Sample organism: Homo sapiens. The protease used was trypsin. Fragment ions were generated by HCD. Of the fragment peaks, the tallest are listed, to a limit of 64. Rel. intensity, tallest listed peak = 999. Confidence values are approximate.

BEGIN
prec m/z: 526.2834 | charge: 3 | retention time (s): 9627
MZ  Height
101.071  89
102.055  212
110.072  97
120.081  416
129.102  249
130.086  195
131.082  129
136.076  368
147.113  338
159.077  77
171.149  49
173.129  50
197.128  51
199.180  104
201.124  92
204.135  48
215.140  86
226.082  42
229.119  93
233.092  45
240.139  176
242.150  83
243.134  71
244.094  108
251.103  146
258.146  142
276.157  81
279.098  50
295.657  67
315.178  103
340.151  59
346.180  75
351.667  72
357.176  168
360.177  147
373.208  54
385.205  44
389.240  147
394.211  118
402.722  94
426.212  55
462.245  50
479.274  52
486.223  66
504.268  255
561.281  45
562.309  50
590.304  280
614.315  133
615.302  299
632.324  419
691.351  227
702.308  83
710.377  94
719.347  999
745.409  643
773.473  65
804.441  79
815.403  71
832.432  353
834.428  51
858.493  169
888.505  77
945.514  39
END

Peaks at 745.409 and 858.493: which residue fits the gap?
Taking the difference yields 113.084, in agreement with leucine or isoleucine (L/I), residue mass 113.084.

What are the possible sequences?
SARFQELLQDLEK (very high, 99%)

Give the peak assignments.
imm Q (101.071), imm E (102.055), imm F (120.081), y1-H2O (129.102), y1-NH3 (130.086), a2 (131.082), y1 (147.113), b2 (159.077), DL-CO internal (201.124), EL-CO internal (215.140), DL internal (229.119), LQ internal (242.150), EL internal (243.134), QD internal (244.094), y2-H2O (258.146), y2 (276.157), b5(2+) (295.657), b3 (315.178), b6-NH3(2+) (351.667), LQD internal (357.176), b6(2+) (360.177), y6(2+) (373.208), y3 (389.240), b4 (462.245), QDLE internal (486.223), y4 (504.268), RFQE internal (561.281), a5 (562.309), b5 (590.304), y5-H2O (614.315), y5-NH3 (615.302), y5 (632.324), a6 (691.351), b6 (719.347), y6 (745.409), a7 (804.441), b7-NH3 (815.403), b7 (832.432), y7 (858.493), b8 (945.514)

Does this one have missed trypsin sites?
1 found, after R3.

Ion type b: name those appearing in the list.
b2, b3, b4, b5, b6, b7 and b8.

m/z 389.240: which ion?
At m/z 389.240: y3, corresponding to the last 3 residues (LEK), charge 1+.

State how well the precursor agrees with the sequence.
Using the theoretical m/z of 526.2825, one obtains an error of +1.7 ppm.